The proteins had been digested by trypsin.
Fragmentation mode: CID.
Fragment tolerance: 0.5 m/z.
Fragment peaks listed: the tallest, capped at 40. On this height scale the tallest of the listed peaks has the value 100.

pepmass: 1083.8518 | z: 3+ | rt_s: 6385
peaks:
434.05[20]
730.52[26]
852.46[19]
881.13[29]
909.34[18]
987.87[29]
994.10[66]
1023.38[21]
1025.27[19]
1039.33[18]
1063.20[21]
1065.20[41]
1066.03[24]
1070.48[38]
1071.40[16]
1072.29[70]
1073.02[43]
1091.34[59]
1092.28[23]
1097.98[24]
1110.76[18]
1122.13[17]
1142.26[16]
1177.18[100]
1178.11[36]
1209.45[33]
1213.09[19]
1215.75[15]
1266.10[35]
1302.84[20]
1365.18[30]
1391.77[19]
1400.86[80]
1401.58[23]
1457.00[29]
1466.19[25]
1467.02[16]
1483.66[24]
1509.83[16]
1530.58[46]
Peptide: M(ox)YPTDDSAPLPAGTLDQPLFEVIQEAMQR
Posterior probability: 85%
Other contenders: none found
Modifications: oxidation on M1; Elemental formula: C142H221N35O48S2; Mass error: -1.0 ppm; Intensity explained: 29%; Bonds covered: 8 of 28; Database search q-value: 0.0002; Order taken from the database: M1-S7, P9-L10, G13-T14, D16-A26, M27-R29
Peak identities: y3 at 434.05 | y14(2+) at 852.46 | y15(2+) at 909.34 | y17(2+) at 987.87 | y18(2+) at 1023.38 | y19-H2O(2+) at 1063.20 | b20-H2O(2+) at 1065.20 | y19(2+) at 1072.29 | y21(2+) at 1177.18 | y22(2+) at 1213.09